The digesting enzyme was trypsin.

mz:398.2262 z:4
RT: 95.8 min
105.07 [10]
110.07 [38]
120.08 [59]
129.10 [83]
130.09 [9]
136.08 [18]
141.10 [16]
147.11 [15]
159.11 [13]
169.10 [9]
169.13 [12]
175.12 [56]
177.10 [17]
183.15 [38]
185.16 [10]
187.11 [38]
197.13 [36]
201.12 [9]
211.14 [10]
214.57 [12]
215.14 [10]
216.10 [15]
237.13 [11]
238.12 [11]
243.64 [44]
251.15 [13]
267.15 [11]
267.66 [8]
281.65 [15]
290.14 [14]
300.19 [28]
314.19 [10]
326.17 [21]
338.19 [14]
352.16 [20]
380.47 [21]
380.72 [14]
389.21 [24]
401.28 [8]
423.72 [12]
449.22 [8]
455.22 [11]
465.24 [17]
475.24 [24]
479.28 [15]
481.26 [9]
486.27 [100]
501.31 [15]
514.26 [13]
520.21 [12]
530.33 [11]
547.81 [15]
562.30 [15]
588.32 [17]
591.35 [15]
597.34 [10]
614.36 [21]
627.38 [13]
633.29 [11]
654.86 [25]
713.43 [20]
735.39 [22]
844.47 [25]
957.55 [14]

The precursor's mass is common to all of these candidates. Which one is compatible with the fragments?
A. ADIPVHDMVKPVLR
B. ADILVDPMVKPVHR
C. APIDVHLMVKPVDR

Answer: C
A count of matched b and y ions gives 5 for A, 1 for B and 14 for C.

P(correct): 0.99
Peak identities:
110.07,imm(H)
141.10,a2
169.10,b2
175.12,y1
243.64,y4^2
290.14,y2
326.17,int(PID)
352.16,int(DVH)
380.47,y13^4
380.72,y13^4 13C
389.21,y3
465.24,int(IDVH)
479.28,y8^2
481.26,int(VHLM)
486.27,y4
547.81,y9^2
562.30,int(PIDVH)
597.34,y10^2
614.36,y5
654.86,y11^2
713.43,y6
844.47,y7
957.55,y8